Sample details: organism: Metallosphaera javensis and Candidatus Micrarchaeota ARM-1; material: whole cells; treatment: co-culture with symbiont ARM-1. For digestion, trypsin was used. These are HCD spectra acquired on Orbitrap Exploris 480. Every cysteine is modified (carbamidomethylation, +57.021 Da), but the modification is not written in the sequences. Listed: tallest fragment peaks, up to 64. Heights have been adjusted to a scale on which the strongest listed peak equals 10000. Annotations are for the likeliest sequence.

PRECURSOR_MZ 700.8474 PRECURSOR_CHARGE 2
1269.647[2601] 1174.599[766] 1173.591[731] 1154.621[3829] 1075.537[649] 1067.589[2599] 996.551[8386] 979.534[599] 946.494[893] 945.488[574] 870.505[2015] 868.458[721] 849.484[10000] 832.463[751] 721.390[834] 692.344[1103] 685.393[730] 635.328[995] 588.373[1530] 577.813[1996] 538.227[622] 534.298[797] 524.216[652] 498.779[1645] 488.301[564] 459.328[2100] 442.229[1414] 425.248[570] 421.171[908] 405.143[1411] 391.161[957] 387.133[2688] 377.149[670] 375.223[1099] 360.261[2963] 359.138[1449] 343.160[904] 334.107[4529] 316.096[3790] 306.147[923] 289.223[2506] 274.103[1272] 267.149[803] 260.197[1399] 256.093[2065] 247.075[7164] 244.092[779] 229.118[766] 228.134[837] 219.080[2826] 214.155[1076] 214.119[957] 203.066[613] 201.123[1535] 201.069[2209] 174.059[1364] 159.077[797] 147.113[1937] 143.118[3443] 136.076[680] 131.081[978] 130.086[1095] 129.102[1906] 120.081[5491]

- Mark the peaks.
  immonium F (120.081), y1-H2O (129.102), y1-NH3 (130.086), internal-SA-CO (131.081), y1 (147.113), internal-SA (159.077), internal-EV-CO (201.123), internal-DS (203.066), internal-AK(me) (214.155), a2 (219.080), internal-EV (229.118), internal-NE (244.092), b2 (247.075), internal-DSA-H2O (256.093), internal-DSA (274.103), y2 (289.223), internal-SAF (306.147), b3-H2O (316.096), b3 (334.107), internal-NEV (343.160), y3 (360.261), a4 (377.149), b4-H2O (387.133), internal-FNE (391.161), b4 (405.143), internal-DSAF (421.171), y7++ (425.248), y4 (459.328), y8++ (498.779), y9++ (534.298), internal-FFNE (538.227), y10++ (577.813), y5 (588.373), y11++ (635.328), y6-NH3 (685.393), y7-NH3 (832.463), y7 (849.484), y8-NH3 (979.534), y8 (996.551), y9 (1067.589), y10 (1154.621), y11 (1269.647)

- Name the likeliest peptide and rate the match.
  - MDSAFFNEVAK(me)K [90%]

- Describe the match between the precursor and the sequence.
  The calculated m/z comes out at 700.8476, for an error of -0.2 ppm.

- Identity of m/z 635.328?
  The signal at m/z 635.328 corresponds to y11++, namely the last 11 residues (DSAFFNEVAKK), charge 2+.

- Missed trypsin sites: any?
  None.

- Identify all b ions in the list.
  b2, b3 and b4.